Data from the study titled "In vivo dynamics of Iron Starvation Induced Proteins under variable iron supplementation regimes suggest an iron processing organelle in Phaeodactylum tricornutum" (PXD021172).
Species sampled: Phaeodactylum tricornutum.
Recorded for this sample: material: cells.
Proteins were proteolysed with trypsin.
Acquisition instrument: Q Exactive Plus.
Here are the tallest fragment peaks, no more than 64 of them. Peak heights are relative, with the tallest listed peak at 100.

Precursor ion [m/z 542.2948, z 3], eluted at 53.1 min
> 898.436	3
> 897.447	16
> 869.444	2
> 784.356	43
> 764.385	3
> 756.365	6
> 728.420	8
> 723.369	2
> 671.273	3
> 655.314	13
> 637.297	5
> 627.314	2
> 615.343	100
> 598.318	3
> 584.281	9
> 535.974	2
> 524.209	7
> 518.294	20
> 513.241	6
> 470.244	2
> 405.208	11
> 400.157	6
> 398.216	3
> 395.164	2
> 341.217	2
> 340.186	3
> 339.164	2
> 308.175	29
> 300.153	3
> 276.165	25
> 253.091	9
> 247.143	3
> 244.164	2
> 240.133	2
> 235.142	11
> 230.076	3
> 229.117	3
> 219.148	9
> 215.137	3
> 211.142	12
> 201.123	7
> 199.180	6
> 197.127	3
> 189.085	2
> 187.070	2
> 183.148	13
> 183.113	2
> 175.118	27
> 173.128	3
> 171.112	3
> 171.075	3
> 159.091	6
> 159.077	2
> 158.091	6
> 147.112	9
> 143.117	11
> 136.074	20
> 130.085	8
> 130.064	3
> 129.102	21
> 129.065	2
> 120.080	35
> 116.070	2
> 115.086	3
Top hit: LFHDAAEILPLETR (0.99)
Modifications: none
Calculated mass: 1623.8621 Da
Error: +0.3 ppm
Matched intensity: 70%
Bonds covered: 11 of 13
Protein's organism: Phaeodactylum tricornutum
Fragment ions:
- 615.34: y5
- 784.36: b7
- 120.08: imm F
- 308.18: y5 2+
- 175.12: y1
- 276.17: y2
- 518.29: y4
- 897.45: b8
- 655.31: b6
- 183.15: internal LP-CO
- 211.14: internal LP
- 405.21: y3
- 584.28: b5
- 253.09: internal HD
- 728.42: y6
- 756.37: a7
- 158.09: y1-NH3
- 400.16: internal FHD
- 513.24: b4
- 637.30: b6-H2O
- 340.19: internal PLE
- 598.32: y5-NH3
- 398.22: b3
- 869.44: a8
- 187.07: internal DA
- 395.16: internal HDAA
- 159.08: internal DA-CO